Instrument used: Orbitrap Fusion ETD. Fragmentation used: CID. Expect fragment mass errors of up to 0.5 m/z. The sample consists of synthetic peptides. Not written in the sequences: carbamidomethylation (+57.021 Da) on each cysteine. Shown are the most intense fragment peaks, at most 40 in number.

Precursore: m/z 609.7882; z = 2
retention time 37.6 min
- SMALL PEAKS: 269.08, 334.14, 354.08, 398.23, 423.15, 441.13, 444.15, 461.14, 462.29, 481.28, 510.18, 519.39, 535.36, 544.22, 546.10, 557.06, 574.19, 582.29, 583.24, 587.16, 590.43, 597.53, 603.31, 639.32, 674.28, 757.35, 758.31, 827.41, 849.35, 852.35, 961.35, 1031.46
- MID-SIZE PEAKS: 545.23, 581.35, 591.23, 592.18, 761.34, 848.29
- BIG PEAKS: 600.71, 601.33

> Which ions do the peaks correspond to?
269.08 is y2 +HL; 398.23 is y3 +E; 761.34 is y6 +SEF; 848.29 is y7 +S; 961.35 is y8 +L; 481.28 is y8^2; 354.08 is b3-NH3; 441.13 is b4-NH3; 545.23 is y4 or b5; 600.71 is precursor-H2O^2; 849.35 is y7 13C

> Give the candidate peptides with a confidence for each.
- QELSSEFEHL | near certain

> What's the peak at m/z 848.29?
The identity of the m/z 848.29 peak is y7: the last 7 residues (SSEFEHL), charge 1+.

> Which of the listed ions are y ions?
y2, y3, y6, y7 and y8.